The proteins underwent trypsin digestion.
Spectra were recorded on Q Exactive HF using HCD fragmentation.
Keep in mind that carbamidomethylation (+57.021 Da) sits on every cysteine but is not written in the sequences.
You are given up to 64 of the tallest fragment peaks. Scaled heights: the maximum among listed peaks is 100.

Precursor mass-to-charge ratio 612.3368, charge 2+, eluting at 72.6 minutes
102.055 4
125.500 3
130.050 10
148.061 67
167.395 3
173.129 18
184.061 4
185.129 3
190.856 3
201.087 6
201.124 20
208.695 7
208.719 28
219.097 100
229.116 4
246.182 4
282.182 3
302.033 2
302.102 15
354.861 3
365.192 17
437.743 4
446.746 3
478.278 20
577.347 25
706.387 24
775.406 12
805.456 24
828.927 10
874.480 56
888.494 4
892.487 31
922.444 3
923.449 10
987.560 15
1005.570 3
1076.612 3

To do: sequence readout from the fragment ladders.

Converting the precursor at m/z 612.3368 (2+) to neutral mass gives 1222.659 Da.

Reading the b ions from the N-terminus, with a proton (1.007) as the start:
b? 365.192: +364.185 = a gap, left open
b? 478.278: +113.086 = L/I
b? 577.347: +99.069 = V
b? 706.387: +129.040 = E
b? 805.456: +99.069 = V
b? 892.487: +87.031 = S
b? 1005.570: +113.083 = L/I
b? 1076.612: +71.042 = A
Difference between MH+ less water and the last b ion: 129.04 = E

Combined: {364.185}LVEVSLAE. These steps give only the mass of each gap. L is written for L/I.

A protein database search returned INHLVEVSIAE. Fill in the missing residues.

INH weighs 364.186, for the gap of 364.185.
Its calculated mass is 1222.656 Da, and the precursor gives 1222.659.

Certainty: 0.99
Peaks accounted for:
mz,ion
102.055,immonium E
130.050,y(1)-H2O
148.061,y(1)
173.129,SI-CO internal
185.129,IA internal
201.087,y(2)-H2O
201.124,SI internal
219.097,y(2)
229.116,VE internal
365.192,b(3)
437.743,b(8)-H2O²⁺
446.746,b(8)²⁺
478.278,b(4)
577.347,b(5)
706.387,b(6)
805.456,b(7)
874.480,b(8)-H2O
892.487,b(8)
987.560,b(9)-H2O
1005.570,b(9)
1076.612,b(10)